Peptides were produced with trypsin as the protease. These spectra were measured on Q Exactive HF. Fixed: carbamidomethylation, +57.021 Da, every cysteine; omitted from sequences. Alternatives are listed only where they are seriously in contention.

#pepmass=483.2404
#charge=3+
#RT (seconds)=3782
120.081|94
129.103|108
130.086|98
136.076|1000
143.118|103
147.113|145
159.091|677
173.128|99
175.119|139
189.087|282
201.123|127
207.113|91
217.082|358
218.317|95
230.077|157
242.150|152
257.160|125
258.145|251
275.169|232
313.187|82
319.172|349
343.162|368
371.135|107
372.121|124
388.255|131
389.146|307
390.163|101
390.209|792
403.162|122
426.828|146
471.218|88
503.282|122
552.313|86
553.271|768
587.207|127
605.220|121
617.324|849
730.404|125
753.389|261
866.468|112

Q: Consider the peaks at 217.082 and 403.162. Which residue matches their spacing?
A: Peak-to-peak difference 186.080; matches tryptophan (W), residue mass 186.079.

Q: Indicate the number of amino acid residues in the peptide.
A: The peptide is 12 residues long.

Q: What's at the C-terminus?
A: K, that is, lysine.

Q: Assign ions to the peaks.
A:
y1-H2O	129.103
y1-NH3	130.086
y1	147.113
W immonium	159.091
a2	189.087
b2	217.082
y2-H2O	257.160
y2-NH3	258.145
y2	275.169
internal LND	343.162
internal WSD-H2O	371.135
y3	388.255
internal WSD	389.146
b3	403.162
internal NDLQ	471.218
y4	503.282
b5-H2O	587.207
b5	605.220
y5	617.324
y6	730.404

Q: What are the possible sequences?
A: {"SEWSDLLNDLQK": "almost certain, 99%"}

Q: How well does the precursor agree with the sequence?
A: theoretical_mz=483.2403; error=+0.2 ppm.

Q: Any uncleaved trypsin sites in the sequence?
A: No site was missed.

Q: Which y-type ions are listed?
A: y1, y2, y3, y4, y5 and y6.

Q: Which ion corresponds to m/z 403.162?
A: The ion observed at m/z 403.162 is b3. It represents the first 3 residues (SEW), charge 1+.